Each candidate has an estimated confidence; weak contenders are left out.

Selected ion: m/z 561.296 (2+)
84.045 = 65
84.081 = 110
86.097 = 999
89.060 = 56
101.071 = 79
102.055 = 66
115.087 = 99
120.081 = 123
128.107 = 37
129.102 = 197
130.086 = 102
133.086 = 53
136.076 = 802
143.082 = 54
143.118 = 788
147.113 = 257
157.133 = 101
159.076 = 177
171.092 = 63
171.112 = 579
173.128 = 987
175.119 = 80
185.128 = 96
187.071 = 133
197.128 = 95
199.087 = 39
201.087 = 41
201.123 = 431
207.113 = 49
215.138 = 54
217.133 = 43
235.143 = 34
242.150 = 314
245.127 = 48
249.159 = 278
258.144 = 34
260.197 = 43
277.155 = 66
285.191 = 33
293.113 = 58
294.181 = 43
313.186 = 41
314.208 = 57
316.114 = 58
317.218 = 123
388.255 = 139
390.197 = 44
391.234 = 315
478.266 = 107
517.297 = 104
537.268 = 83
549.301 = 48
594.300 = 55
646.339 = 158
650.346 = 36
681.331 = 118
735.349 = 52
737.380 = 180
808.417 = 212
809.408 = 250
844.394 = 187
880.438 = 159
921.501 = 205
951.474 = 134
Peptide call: GLAAYEEAGIK
Match probability: 99%
Molecular formula: C50H80N12O17; Matched intensity: 55%; Backbone bonds with an ion: 9 of 10; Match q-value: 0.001; Order not fixed by the main ion series: G1-L2
Peak labels: [(147.113, "y1"), (260.197, "y2"), (317.218, "y3"), (388.255, "y4"), (517.297, "y5"), (646.339, "y6"), (809.408, "y7"), (880.438, "y8"), (951.474, "y9"), (171.112, "b2"), (242.150, "b3"), (313.186, "b4"), (129.102, "y1-H2O"), (130.086, "y1-NH3"), (143.118, "a2"), (285.191, "a4"), (115.087, "internal AA-CO"), (143.082, "internal AA"), (157.133, "internal LA-CO"), (185.128, "internal LA"), (201.087, "internal EA"), (293.113, "internal YE"), (84.045, "Imm-E-H2O"), (84.081, "Imm-K-NH3"), (86.097, "Imm-L/I"), (102.055, "Imm-E"), (136.076, "Imm-Y")]
Probable co-eluting peptide: TVIASTASPFK [z=2] - b2 201.123, y2 294.181, b3 314.208, y3 391.234, y4 478.266, y5 549.301, y6 650.346, y7 737.380, y8 808.417, y9 921.501

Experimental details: The sample: organism: human gut metagenome; material: feces. The digesting enzyme was trypsin. The mass spectrometer used for acquisition was Q Exactive HF.